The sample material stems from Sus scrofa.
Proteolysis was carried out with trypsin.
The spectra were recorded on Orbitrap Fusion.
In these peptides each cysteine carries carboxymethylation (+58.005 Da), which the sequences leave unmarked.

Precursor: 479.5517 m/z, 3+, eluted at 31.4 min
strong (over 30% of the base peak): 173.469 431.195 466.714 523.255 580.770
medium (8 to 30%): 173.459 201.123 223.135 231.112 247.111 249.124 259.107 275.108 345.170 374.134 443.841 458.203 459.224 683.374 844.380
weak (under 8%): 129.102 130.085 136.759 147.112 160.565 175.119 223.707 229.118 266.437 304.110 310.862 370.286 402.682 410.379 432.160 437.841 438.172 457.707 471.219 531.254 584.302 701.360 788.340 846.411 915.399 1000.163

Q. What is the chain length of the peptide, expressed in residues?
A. The peptide is 12 residues long.

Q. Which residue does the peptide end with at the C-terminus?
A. That is arginine (R).

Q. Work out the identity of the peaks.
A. 175.119 -> y(1) +R, 223.135 -> y(3)^2 +NR, 345.170 -> y(5)^2 +ED, 402.682 -> y(6)^2 +D, 431.195 -> y(7)^2 +G, 466.714 -> y(8)^2 +A, 523.255 -> y(9)^2 +I, 580.770 -> y(10)^2 +D, 915.399 -> y(8)-NH3, 457.707 -> y(8)-H2O^2, 458.203 -> y(8)-NH3^2, 259.107 -> b(2)-H2O, 374.134 -> b(3)-H2O, 249.124 -> a(2), 201.123 -> int. DI-CO, 229.118 -> int. DI

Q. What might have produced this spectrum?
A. EFDIAGDEDNRR
Confidence: very strong
Other contenders: n/a

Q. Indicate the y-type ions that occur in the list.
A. y1, y3, y5, y6, y7, y8, y9 and y10.